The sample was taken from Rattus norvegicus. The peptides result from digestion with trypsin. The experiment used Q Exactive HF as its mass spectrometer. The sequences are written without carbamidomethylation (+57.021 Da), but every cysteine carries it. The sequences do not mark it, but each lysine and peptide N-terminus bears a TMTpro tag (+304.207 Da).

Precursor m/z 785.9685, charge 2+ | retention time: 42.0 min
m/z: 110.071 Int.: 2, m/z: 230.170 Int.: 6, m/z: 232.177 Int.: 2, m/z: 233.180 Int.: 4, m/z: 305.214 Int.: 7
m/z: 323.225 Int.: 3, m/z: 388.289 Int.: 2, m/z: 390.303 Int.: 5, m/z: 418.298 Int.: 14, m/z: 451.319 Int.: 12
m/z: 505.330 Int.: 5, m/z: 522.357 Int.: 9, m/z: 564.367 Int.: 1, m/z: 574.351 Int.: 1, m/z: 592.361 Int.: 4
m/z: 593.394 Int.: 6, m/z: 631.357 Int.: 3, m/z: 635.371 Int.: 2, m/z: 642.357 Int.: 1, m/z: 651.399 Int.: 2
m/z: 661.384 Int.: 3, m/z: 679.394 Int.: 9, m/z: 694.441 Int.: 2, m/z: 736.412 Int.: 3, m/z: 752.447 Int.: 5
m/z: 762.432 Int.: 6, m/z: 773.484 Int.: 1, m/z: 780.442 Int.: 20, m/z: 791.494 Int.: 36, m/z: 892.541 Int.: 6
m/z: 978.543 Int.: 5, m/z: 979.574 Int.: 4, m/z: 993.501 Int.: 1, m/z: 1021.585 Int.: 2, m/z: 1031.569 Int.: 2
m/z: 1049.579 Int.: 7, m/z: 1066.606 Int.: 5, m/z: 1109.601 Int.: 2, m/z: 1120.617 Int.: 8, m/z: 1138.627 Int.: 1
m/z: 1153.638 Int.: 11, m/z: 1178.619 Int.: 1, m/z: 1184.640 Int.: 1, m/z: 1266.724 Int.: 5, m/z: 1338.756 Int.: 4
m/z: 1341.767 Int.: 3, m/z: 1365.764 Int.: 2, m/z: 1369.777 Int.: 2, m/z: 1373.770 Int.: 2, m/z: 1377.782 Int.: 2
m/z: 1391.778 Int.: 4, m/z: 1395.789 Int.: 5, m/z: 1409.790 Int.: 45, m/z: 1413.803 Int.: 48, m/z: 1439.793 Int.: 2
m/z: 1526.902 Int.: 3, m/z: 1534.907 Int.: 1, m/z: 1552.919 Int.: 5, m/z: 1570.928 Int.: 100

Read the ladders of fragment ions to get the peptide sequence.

From precursor m/z 785.9685 and charge 2+, the neutral mass comes to 1569.922 Da.

Take water plus a proton (19.018) as the start and read the y series from the C-terminus:
y1 451.319: +432.301 = K(+304.21)
y2 522.357: +71.038 = A
y3 593.394: +71.037 = A
y4 694.441: +101.047 = T
y5 791.494: +97.053 = P
y6 892.541: +101.047 = T
y7 979.574: +87.033 = S
y8 1066.606: +87.032 = S
y9 1153.638: +87.032 = S
Last y ion to MH+: 417.29 = L/I with the terminal +304.21

Reading the b ions from the N-terminus, with a proton (1.007) as the start:
b1 418.298: +417.291 = L/I with the terminal +304.21
b2 505.330: +87.032 = S
b3 592.361: +87.031 = S
b4 679.394: +87.033 = S
b5 780.442: +101.048 = T
b7 978.543: +198.101 = a mass that would fit P + T
b8 1049.579: +71.036 = A
b9 1120.617: +71.038 = A
From the final b ion to the full peptide (MH+, water subtracted): 432.30 = K(+304.21)

Matched to LSSSTPTAAK, 1569.922 Da calc. The masses do not tell L from I, so that choice is not read from the ladders.

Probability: 0.99
Interpreted peaks:
whole tag 305.214
a1 390.303
b1 418.298
y1 451.319
b2 505.330
y2 522.357
a3 564.367
b3-H2O 574.351
b3 592.361
y3 593.394
a4 651.399
b4-H2O 661.384
b4 679.394
y4 694.441
a5 752.447
b5-H2O 762.432
y5-H2O 773.484
b5 780.442
y5 791.494
y6 892.541
b7 978.543
y7 979.574
a8 1021.585
b8-H2O 1031.569
b8 1049.579
y8 1066.606
b9 1120.617
y9 1153.638
p 1570.928